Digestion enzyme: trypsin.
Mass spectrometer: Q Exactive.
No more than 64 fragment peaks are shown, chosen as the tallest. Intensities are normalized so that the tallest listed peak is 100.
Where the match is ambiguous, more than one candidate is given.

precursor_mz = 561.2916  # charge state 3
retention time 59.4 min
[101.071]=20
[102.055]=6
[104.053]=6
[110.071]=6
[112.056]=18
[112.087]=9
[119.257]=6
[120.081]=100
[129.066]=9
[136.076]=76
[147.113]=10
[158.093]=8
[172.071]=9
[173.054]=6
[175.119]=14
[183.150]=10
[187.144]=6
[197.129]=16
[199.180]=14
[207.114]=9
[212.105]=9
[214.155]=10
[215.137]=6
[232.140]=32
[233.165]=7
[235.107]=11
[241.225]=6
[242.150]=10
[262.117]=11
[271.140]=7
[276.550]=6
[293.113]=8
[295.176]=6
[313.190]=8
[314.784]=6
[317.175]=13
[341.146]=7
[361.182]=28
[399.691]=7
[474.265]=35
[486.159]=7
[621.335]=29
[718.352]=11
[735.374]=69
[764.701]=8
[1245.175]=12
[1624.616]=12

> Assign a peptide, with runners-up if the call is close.
QLAYEQTLNFIEGR 99%

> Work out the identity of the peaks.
{"y1": 175.119, "y2": 232.140, "y3": 361.182, "y4": 474.265, "y5": 621.335, "y6": 735.374, "b2": 242.150, "b3": 313.190, "y1-17": 158.093, "y6-17": 718.352, "b3-18": 295.176, "a1": 101.071, "a2": 214.155, "TL-28 internal": 187.144, "TL-18 internal": 197.129, "AY-28 internal": 207.114, "TL internal": 215.137, "AY internal": 235.107, "NF internal": 262.117, "YE internal": 293.113, "imm(E)": 102.055, "imm(R-17)": 112.087, "imm(F)": 120.081, "imm(Y)": 136.076}

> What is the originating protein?
Lipoprotein (TPE_1058, S6A8B8, Treponema pedis), residues 278 to 291.